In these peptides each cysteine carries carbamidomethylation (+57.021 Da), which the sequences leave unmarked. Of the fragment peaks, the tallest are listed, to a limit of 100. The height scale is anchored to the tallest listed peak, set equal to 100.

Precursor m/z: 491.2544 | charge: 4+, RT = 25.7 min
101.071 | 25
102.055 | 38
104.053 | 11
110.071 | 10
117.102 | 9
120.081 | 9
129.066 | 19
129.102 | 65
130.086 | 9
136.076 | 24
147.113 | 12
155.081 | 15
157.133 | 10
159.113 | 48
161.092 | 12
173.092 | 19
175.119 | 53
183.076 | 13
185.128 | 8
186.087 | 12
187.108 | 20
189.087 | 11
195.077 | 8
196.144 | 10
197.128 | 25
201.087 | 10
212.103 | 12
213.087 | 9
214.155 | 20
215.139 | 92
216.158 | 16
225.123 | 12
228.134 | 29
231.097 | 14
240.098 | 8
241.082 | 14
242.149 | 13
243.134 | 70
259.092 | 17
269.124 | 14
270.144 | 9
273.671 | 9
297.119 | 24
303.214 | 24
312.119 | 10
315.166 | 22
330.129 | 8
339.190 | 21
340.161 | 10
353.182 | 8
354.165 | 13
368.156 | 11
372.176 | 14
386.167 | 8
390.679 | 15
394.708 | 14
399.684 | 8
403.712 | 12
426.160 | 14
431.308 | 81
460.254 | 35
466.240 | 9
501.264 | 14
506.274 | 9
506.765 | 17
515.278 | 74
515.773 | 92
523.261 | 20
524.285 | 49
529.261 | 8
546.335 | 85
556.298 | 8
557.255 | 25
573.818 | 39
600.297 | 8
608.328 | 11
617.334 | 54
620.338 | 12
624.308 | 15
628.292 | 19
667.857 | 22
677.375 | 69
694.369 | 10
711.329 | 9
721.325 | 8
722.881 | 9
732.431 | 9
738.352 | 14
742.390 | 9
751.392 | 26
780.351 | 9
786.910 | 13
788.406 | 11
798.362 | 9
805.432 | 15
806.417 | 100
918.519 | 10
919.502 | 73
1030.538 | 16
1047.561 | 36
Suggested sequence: LEEAGGATSVQIEMN[+0.9840]KKR
Conf.: high
Modified residues: deamidation on N15
Chemical formula: C81H140N24O30S
Calculated mass: 1960.9888 Da
Precursor error: -0.2 ppm
Bond coverage: 14 of 17
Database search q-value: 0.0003
Peak assignments: 101.07: immonium Q | 102.06: immonium E | 104.05: immonium M | 129.07: int. AG | 155.08: int. AT-H2O | 159.11: int. SV-CO | 161.09: int. TS-CO | 173.09: int. AT | 175.12: y1 | 183.08: int. EA-H2O | 186.09: int. AGG | 187.11: int. SV | 189.09: int. TS | 201.09: int. EA | 214.16: int. QI-CO | 215.14: a2 | 216.16: y3 2+ | 225.12: b2-H2O | 228.13: int. VQ | 231.10: int. EE-CO | 241.08: int. EE-H2O | 242.15: int. QI | 243.13: b2 | 259.09: int. EE | 273.67: y4 2+ | 303.21: y2 | 312.12: int. EEA-H2O | 315.17: int. SVQ | 330.13: int. EEA | 339.19: y5 2+ | 354.17: b3-H2O | 372.18: b3 | 394.71: y6-H2O 2+ | 403.71: y6 2+ | 431.31: y3 | 460.25: y7 2+ | 515.28: y8-H2O 2+ | 515.77: y8-NH3 2+ | 524.29: y8 2+ | 529.26: a6 | 546.34: y4 | 557.26: b6 | 573.82: y9 2+ | 600.30: a7 | 608.33: y10-H2O 2+ | 617.33: y10 2+ | 628.29: b7 | 667.86: y11 2+ | 677.38: y5 | 694.37: y12-H2O 2+ | 711.33: b8-H2O | 722.88: y13-H2O 2+ | 751.39: y14-H2O 2+ | 786.91: y15-H2O 2+ | 788.41: y6-H2O | 798.36: b9-H2O | 806.42: y6 | 919.50: y7 | 1030.54: y8-NH3 | 1047.56: y8

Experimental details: The biological source of the sample is Homo sapiens. Recorded for this sample: material: right atrium biopsy; clinical group: mitral valve regurgitation; fraction: 11. Proteins were digested with trypsin. Instrument: Q Exactive, HCD.